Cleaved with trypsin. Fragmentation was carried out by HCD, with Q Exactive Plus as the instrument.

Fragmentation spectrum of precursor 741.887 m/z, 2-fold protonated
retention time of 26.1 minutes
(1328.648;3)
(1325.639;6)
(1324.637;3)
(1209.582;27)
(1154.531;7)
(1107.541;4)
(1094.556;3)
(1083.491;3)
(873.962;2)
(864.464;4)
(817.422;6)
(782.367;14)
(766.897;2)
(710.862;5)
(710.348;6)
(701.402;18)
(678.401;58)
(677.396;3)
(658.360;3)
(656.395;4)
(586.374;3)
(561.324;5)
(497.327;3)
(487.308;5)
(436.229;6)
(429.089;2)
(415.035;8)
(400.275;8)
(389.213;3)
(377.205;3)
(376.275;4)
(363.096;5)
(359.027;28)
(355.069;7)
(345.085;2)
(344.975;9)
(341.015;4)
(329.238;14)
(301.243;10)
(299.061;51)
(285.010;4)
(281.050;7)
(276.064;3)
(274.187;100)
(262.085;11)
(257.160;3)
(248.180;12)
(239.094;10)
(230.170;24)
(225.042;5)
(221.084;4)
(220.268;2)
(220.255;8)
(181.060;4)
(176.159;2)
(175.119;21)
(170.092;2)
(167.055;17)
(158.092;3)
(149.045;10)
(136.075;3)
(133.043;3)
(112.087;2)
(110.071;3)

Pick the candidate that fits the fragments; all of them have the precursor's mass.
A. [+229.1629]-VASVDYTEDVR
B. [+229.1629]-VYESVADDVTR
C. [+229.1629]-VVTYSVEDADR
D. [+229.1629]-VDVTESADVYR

[+229.1629]-VASVDYTEDVR, option A. The b and y ions that match come to 14 for A, 3 for B, 3 for C and 4 for D.

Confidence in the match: 0.99
Ion assignments:
- y1, 175.119
- y2, 274.187
- y3, 389.213
- y6, 782.367
- y9, 1083.491
- y10, 1154.531
- b1, 329.238
- b2, 400.275
- b3, 487.308
- b4, 586.374
- b5, 701.402
- b6, 864.464
- b8, 1094.556
- b9, 1209.582
- y1-NH3, 158.092
- y2-NH3, 257.160
- a1, 301.243
- imm(R-NH3), 112.087
- imm(Y), 136.075
- intact tag, 230.170